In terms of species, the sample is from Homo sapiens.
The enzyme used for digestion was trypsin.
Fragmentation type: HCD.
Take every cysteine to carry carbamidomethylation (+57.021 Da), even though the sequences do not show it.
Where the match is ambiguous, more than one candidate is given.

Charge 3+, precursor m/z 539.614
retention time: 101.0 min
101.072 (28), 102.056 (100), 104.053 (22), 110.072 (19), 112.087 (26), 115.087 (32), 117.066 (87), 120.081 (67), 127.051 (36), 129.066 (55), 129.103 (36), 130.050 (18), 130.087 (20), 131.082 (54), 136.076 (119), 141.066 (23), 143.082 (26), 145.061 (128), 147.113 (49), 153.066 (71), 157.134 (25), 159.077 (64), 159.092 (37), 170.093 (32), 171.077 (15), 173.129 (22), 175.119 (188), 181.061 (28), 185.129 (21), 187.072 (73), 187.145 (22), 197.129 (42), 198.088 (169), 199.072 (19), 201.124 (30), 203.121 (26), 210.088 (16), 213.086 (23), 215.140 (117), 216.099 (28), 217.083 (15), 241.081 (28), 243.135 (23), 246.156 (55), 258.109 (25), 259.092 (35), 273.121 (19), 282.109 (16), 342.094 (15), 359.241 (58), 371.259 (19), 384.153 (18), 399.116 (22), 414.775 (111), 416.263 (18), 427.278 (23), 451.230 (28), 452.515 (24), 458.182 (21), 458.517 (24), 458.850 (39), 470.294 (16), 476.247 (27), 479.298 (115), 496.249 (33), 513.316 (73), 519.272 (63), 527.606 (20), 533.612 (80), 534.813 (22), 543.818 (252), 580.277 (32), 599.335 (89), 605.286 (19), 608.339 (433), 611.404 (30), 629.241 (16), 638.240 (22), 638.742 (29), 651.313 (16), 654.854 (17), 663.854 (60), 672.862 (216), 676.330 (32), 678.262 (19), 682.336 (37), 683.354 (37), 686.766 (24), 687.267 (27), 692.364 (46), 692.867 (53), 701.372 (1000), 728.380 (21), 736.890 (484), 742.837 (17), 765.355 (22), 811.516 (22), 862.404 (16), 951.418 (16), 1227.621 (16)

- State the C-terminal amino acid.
  Arginine, written R.

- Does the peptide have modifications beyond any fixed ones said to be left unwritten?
  No, none.

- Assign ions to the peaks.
  y(1) +R 175.119, y(6) 2+ 371.259, y(7) 2+ +S 414.775, y(8) 2+ +E 479.298, y(9) 2+ +E 543.818, y(10) 2+ +E 608.339, y(11) 2+ +E 672.862, y(12) 2+ +G 701.372, y(13) 2+ +A 736.890, b(2) +GS 145.061, b(3) +A 216.099, b(4) +G 273.121, y(3)-NH3 427.278, y(5)-NH3 611.404, y(7)-NH3 811.516, y(8)-H2O 2+ 470.294, y(9)-H2O 2+ 534.813, y(10)-H2O 2+ 599.335, y(11)-H2O 2+ 663.854, y(12)-H2O 2+ 692.364, y(13)-NH3 2+ 728.380, b(2)-H2O 127.051, b(3)-H2O 198.088, b(5)-H2O 384.153, a(2) 117.066, parent-H2O 3+ 533.612, int AG-CO 101.072, int AG 129.066, int SA-CO 131.082, int SA-H2O 141.066, int LA-CO 157.134, int SA 159.077, int SL-CO 173.129, int LA 185.129, int GE 187.072, int ES-H2O 199.072, int SL 201.124, int ES 217.083, int EE-H2O 241.081, int AGE 258.109, int EE 259.092, immonium E 102.056, immonium R-NH3 112.087, y(12)-H2O 2+ isotope 692.867

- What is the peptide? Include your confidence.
  GSAGEEEESLAILRR [99%]

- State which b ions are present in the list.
  b2, b3 and b4.